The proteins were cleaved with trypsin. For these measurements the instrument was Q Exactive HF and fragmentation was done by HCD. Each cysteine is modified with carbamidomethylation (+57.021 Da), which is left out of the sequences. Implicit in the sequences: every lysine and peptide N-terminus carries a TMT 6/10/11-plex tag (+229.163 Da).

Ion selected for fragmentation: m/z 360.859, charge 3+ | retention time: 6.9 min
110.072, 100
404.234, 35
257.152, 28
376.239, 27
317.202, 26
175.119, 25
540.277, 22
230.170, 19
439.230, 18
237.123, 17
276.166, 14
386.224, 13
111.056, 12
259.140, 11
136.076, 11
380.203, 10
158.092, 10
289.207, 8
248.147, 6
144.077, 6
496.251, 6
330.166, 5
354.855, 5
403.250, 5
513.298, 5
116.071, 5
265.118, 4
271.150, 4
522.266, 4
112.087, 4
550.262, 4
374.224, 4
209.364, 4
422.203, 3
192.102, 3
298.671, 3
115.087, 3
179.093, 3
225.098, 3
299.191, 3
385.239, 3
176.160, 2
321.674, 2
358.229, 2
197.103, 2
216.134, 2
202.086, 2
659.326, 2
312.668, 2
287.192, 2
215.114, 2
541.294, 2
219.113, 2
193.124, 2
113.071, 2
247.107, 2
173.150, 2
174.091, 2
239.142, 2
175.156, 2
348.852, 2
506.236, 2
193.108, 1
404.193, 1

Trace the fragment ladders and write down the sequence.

The precursor ion (m/z 360.859, charge 3+) has a neutral mass of 1079.555 Da.

Reading the y ions from the C-terminus, with water plus a proton (19.018) as the start:
y1 175.119: +156.101 = R
y2 276.166: +101.047 = T
y3 439.230: +163.064 = Y
y4 540.277: +101.047 = T
Step from the final y ion to the whole peptide (MH+): 540.29 = an unassigned stretch

With a proton (1.007) as the starting point, the b ladder from the N-terminus reads:
b1 317.202: +316.195 = S with the terminal +229.16
b2 404.234: +87.032 = S
b3 541.294: +137.060 = H

The peptide assignment is SSHTYTR, for which the calculated mass is 1079.556 Da.

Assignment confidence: firm, 99%
Peak annotations: 110.072 (immonium H); 112.087 (immonium R-NH3); 136.076 (immonium Y); 158.092 (y1-NH3); 175.119 (y1); 197.103 (internal-SH-CO); 225.098 (internal-SH); 230.170 (tag ion); 237.123 (internal-TY-CO); 247.107 (internal-TY-H2O); 259.140 (y2-NH3); 265.118 (internal-TY); 271.150 (b3²⁺); 276.166 (y2); 289.207 (a1); 312.668 (b4-H2O²⁺); 317.202 (b1); 321.674 (b4²⁺); 330.166 (y5-H2O²⁺); 354.855 (p-H2O³⁺); 376.239 (a2); 386.224 (b2-H2O); 404.234 (b2); 422.203 (y3-NH3); 439.230 (y3); 513.298 (a3); 522.266 (y4-H2O); 540.277 (y4); 541.294 (b3); 659.326 (y5-H2O)